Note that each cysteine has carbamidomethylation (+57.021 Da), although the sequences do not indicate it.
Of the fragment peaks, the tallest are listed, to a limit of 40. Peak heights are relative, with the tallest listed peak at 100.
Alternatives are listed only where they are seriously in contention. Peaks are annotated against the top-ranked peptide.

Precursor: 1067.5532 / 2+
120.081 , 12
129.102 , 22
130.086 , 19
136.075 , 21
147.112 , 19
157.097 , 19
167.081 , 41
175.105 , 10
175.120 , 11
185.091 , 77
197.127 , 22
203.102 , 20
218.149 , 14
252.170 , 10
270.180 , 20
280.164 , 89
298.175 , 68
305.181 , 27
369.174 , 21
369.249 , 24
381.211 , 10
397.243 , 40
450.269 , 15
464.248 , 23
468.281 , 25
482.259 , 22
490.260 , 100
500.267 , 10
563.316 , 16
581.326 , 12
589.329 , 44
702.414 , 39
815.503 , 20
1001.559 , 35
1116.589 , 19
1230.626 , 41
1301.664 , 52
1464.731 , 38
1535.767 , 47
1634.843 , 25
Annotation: y1 +K (147.112); y2 +A (218.149); y3 +S (305.181); y5 +GQ (490.260); y6 +V (589.329); y7 +L (702.414); y8 +I (815.503); y10 +GE (1001.559); y11 +D (1116.589); y12 +N (1230.626); y13 +A (1301.664); y14 +Y (1464.731); y15 +A (1535.767); y16 +V (1634.843); b2 +TT (203.102); b5 +PSI (500.267); y1-H2O (129.102); y1-NH3 (130.086); b2-H2O (185.091); b4-H2O (369.174); b5-H2O (482.259); b6-H2O (581.326); a2 (175.105); internal VG (157.097); internal LVG (270.180); internal PSI-H2O (280.164); internal PSI (298.175); internal PSIV (397.243); internal PSIVA (468.281); Imm-Y (136.075)
Match: TTPSIVAYANDGEILVGQSAK
Assignment confidence: 99%
Lower-ranked matches: none found
Modified residues: none
Molecular formula: C93H152N24O33
Theoretical neutral mass: 2133.0954 Da
Precursor mass error: -1.6 ppm
Stretches of unproven order: P3-I5, G12-E13, G17-Q18

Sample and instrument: Proteolysis: trypsin. Instrument: Q Exactive HF, HCD.